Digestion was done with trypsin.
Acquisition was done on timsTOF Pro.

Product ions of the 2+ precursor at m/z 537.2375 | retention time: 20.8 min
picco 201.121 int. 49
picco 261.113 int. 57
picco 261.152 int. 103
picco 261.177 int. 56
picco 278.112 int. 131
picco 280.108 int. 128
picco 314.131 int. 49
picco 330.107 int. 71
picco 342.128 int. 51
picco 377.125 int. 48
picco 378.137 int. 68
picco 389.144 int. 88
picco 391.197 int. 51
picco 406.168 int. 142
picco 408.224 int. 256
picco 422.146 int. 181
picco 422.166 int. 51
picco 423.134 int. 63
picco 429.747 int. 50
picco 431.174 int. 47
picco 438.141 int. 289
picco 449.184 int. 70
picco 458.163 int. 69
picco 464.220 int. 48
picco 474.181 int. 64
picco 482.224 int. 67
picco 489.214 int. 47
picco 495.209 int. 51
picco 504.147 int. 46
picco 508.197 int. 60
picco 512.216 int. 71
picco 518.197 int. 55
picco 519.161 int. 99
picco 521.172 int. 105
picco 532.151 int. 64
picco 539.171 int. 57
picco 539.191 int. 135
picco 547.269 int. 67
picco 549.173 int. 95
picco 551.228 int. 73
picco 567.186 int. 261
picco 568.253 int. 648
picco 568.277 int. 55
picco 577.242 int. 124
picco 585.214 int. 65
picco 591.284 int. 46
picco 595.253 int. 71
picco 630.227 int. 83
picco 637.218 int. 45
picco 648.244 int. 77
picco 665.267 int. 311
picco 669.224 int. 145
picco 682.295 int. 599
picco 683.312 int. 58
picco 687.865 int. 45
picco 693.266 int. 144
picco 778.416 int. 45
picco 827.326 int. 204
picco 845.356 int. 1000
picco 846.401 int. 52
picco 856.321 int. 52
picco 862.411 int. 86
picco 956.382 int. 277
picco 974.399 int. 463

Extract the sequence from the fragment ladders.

Charge 2+ and m/z 537.2375 put the neutral mass of the precursor at 1072.460 Da.

y-ion series, C-terminus onward, starting at 19.018 (water plus a proton):
y2 261.152: +242.134 = possibly E + L/I, or K + N
y3 408.224: +147.072 = F
y4 568.253: +160.029 = C(+57.02)
y5 682.295: +114.042 = N
y6 845.356: +163.061 = Y
y7 974.399: +129.043 = E
MH+ minus the last y ion: 99.07 = V

So far the sequence reads VEYNC(cam)F[242.134], with masses in place of the unread parts.

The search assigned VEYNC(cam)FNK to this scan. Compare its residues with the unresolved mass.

242.134: NK, 242.138 by calculation
The whole peptide comes to 1072.465 Da, against 1072.460 measured.

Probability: 0.99
Labelled peaks: 261.152 -> y2; 408.224 -> y3; 568.253 -> y4; 682.295 -> y5; 845.356 -> y6; 974.399 -> y7; 391.197 -> y3-NH3; 551.228 -> y4-NH3; 665.267 -> y5-NH3; 956.382 -> y7-H2O; 648.244 -> b5-H2O; 201.121 -> a2; 278.112 -> YN internal; 422.146 -> NC(cam)F internal; 438.141 -> YNC(cam) internal; 567.186 -> EYNC(cam) internal; 585.214 -> YNC(cam)F internal